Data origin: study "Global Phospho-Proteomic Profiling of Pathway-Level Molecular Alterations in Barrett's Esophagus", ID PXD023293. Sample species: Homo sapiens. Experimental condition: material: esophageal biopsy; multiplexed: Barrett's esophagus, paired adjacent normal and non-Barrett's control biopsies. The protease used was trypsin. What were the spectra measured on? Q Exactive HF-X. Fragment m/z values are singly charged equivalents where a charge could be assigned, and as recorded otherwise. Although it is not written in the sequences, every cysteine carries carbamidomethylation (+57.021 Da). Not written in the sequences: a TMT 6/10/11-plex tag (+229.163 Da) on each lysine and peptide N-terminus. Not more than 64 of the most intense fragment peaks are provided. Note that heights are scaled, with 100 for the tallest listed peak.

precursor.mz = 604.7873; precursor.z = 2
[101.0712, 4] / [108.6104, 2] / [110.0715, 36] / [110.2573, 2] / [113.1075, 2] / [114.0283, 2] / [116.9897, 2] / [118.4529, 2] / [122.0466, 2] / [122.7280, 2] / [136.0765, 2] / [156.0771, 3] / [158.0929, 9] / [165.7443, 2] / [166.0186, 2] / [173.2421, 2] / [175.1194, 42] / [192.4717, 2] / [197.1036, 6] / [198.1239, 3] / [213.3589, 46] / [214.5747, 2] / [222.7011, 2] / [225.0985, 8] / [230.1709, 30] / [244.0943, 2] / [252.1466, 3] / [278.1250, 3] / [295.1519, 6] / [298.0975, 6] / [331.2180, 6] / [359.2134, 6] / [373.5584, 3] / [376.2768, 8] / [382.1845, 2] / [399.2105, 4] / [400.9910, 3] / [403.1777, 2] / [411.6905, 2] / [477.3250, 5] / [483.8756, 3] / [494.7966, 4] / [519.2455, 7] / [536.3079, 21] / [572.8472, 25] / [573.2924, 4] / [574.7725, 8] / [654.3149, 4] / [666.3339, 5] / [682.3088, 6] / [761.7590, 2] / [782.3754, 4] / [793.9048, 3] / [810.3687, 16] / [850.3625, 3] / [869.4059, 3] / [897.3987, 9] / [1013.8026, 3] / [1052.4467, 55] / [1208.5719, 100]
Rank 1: ECYQSHR, probability 0.95
Modifications: only the fixed ones | Explained intensity: 53% | Source protein: Programmed cell death 6-interacting protein (PDCD6IP, Q8WUM4) | Protein's organism: Homo sapiens | Observed mass: 1207.560 Da | Order not fixed by the main ion series: none
Peak labels: 101.0712 -> Imm-Q | 110.0715 -> Imm-H | 136.0765 -> Imm-Y | 158.0929 -> y1-NH3 | 175.1194 -> y1 | 230.1709 -> cleaved tag | 295.1519 -> y2-NH3 | 331.2180 -> a1 | 359.2134 -> b1 | 382.1845 -> y3-NH3 | 399.2105 -> y3 | 519.2455 -> b2 | 654.3149 -> a3 | 682.3088 -> b3 | 782.3754 -> a4 | 810.3687 -> b4 | 850.3625 -> y6 | 869.4059 -> a5 | 897.3987 -> b5 | 1208.5719 -> precursor